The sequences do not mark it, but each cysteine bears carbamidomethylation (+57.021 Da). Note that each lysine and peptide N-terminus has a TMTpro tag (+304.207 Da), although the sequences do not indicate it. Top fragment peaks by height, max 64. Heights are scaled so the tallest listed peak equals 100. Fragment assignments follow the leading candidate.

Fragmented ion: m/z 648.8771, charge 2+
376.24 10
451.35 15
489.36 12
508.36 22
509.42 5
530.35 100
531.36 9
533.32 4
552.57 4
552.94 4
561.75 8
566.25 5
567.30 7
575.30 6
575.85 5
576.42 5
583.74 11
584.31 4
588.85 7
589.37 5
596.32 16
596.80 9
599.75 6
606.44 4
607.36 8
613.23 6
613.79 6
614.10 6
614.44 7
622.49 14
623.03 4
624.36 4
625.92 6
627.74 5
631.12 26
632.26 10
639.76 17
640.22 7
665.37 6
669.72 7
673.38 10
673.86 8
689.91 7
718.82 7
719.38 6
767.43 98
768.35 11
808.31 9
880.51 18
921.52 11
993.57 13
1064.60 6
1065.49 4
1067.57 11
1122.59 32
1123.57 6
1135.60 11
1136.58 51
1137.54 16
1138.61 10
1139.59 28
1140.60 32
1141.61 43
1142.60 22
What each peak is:
- y6, 808.31
- y7 +L, 921.52
- b1 +A, 376.24
- b2 +L, 489.36
- b5 +IDY, 880.51
- b6 +I, 993.57
- b7 +E, 1122.59
- b3-H2O, 584.31
- precursor-H2O²⁺, 639.76
- b7 isotope, 1123.57
Likeliest peptide: ALIDYIER (0.75); else ALLDYLER (0.15)

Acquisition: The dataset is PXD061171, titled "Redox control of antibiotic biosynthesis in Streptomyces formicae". The material is from Streptomyces formicae. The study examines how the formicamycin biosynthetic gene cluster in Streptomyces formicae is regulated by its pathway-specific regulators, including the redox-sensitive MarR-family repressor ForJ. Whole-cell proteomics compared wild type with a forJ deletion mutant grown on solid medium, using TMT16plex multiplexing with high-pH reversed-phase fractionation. Experimental condition: material: whole-cell biomass; medium: SFM agar; time: 5 days growth. The protein sample was treated with trypsin for digestion. Spectra were recorded on Orbitrap Eclipse using CID fragmentation. MS2 resolution: low (0.5 m/z tolerance).